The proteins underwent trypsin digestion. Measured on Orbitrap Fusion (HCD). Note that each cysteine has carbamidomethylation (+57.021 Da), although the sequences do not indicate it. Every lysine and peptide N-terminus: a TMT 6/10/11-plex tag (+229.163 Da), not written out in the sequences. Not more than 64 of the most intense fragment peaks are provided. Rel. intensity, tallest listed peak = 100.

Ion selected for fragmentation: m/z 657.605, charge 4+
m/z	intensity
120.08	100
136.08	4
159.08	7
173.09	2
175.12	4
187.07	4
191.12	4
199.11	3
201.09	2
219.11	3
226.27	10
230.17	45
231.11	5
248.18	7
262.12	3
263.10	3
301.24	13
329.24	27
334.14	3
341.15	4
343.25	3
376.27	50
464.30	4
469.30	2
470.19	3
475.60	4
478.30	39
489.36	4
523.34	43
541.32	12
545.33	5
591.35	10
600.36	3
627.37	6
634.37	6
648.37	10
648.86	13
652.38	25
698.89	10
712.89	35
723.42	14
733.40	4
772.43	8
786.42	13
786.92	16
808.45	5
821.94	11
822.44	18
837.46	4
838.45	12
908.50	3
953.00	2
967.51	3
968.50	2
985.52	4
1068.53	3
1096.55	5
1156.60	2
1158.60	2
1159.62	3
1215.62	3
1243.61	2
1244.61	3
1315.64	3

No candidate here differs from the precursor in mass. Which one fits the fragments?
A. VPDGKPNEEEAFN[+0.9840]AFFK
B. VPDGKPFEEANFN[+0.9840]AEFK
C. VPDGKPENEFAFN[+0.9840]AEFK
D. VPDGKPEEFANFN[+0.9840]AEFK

C, peptide VPDGKPENEFAFN[+0.9840]AEFK. b and y ions with a match: 7 for A, 12 for B, 14 for C and 12 for D.

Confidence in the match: highly likely
Annotation: {"y1": 376.27, "y2": 523.34, "y3": 652.38, "y4": 723.42, "y5": 838.45, "y6": 985.52, "b1": 329.24, "b3": 541.32, "b5^2": 478.30, "b7^2": 591.35, "b8^2": 648.37, "b9^2": 712.89, "b10^2": 786.42, "b11^2": 821.94, "y3-H2O": 634.37, "y6-H2O": 967.51, "y6-NH3": 968.50, "y9-NH3": 1315.64, "b5-H2O^2": 469.30, "a1": 301.24, "internal-N[+0.9840]A-CO": 159.08, "internal-AE-CO": 173.09, "internal-N[+0.9840]A": 187.07, "internal-FA-CO": 191.12, "internal-AE": 201.09, "internal-FA": 219.11, "internal-FN[+0.9840]": 263.10, "internal-AFN[+0.9840]": 334.14, "internal-PEN": 341.15, "internal-PENE": 470.19, "internal-PDGK": 627.37, "immonium F": 120.08, "cleaved tag": 230.17, "b10^2 13C": 786.92, "b11^2 13C": 822.44}